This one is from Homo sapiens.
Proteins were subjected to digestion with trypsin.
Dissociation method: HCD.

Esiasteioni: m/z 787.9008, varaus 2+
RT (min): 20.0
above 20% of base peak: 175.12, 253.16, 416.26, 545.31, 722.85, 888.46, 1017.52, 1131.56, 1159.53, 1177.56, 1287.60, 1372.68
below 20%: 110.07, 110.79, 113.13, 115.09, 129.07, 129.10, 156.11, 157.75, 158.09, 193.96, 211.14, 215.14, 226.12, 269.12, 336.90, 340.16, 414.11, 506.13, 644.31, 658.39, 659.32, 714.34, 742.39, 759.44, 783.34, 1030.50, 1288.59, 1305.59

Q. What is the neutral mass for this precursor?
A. By the relation M = (m/z − 1.00728) × 2, M is 1573.787 Da.

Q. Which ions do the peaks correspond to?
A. 175.12 y1 +R, 416.26 y3 +QL, 545.31 y4 +E, 658.39 y5 +I, 759.44 y6 +T, 888.46 y7 +E, 1017.52 y8 +E, 1177.56 y9 +C(cam), 1305.59 y10 +Q, 1030.50 b8, 1159.53 b9 +E, 1287.60 b10 +Q, 644.31 b10++, 158.09 y1-NH3, 1288.59 y10-NH3, 722.85 y11-NH3++, 253.16 b2-NH3, 215.14 int TI

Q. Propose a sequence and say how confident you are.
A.
1. LRQC(cam)EETIEQLR: very strong, 99%

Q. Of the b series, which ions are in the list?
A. b8, b9 and b10.

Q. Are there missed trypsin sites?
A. Yes, 1; the enzyme did not cut after R2.

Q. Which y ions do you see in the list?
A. y1, y3, y4, y5, y6, y7, y8, y9 and y10.

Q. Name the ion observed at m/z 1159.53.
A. m/z 1159.53 is b9: the first 9 residues (LRQCEETIE), charge 1+.